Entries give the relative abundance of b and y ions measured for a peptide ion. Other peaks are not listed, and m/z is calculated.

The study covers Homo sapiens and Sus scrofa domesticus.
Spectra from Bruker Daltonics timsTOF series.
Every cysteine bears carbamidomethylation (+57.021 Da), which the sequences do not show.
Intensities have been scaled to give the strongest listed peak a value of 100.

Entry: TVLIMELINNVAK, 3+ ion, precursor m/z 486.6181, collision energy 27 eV
	314.207; 74 <b3+>
	317.218; 34 <y3+>
	427.292; 26 <b4+>
	431.261; 34 <y4+>
	545.304; 62 <y5+>
	558.332; 62 <b5+>
	658.388; 100 <y6+>
	687.375; 44 <b6+>
	771.472; 40 <y7+>
	800.459; 16 <b7+>
	900.515; 14 <y8+>
	1031.555; 14 <y9+>

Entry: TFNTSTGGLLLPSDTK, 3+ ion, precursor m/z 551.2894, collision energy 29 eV
	248.160; 57 <y2+>
	363.187; 41 <y3+>
	450.219; 31 <y4+>
	464.214; 34 <b4+>
	547.272; 100 <y5+>
	652.294; 25 <b6+>
	660.356; 26 <y6+>
	766.337; 25 <b8+>
	773.440; 31 <y7+>
	879.421; 42 <b9+>
	992.505; 40 <b10+>
	1000.567; 55 <y10+>
	1188.647; 16 <y12+>

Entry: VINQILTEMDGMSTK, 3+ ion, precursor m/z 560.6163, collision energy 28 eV
	335.193; 22 <y3+>
	455.261; 50 <b4+>
	466.233; 48 <y4+>
	523.254; 100 <y5+>
	568.345; 58 <b5+>
	638.281; 29 <y6+>
	681.429; 63 <b6+>
	769.322; 65 <y7+>
	782.477; 8 <b7+>
	898.365; 37 <y8+>
	911.520; 34 <b8+>
	999.412; 59 <y9+>

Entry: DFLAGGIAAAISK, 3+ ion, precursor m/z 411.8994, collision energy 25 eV
	347.229; 24 <y3+>
	376.187; 59 <b3+>
	418.266; 84 <y4+>
	489.303; 92 <y5+>
	504.245; 100 <b5+>
	560.340; 53 <y6+>
	561.267; 87 <b6+>
	858.504; 59 <y10+>

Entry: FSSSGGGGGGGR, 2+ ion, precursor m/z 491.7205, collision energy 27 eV
	235.108; 36 <b2+>
	289.162; 57 <y3+>
	346.183; 41 <y4+>
	403.205; 7 <y5+>
	409.172; 66 <b4+>
	460.226; 34 <y6+>
	517.248; 75 <y7+>
	574.269; 51 <y8+>
	580.236; 50 <b7+>
	637.258; 36 <b8+>
	661.301; 62 <y9+>
	748.333; 90 <y10+>
	835.365; 100 <y11+>

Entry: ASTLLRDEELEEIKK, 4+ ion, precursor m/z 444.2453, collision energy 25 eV
	275.208; 100 <y2+>
	517.334; 43 <y4+>
	646.377; 83 <y5+>
	701.383; 75 <y11++>
	757.420; 53 <b7+>
	757.925; 99 <y12++>
	759.461; 62 <y6+>
	808.449; 89 <y13++>
	888.504; 29 <y7+>